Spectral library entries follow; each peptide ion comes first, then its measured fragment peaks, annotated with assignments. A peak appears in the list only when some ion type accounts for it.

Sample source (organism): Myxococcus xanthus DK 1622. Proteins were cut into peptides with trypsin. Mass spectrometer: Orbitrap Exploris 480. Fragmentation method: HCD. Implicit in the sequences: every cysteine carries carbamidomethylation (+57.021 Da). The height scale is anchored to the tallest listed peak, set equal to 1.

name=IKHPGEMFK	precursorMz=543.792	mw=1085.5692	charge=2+
m/z,norm. int.,assignment
379.245,0.137,b3
414.197,0.147,y7-H2O^2+
423.202,0.453,y7^2+
487.250,0.152,y8^2+
611.290,0.127,y5
708.338,1.000,y6
827.391,0.144,y7-H2O
845.395,0.404,y7
END
Confidence: near certain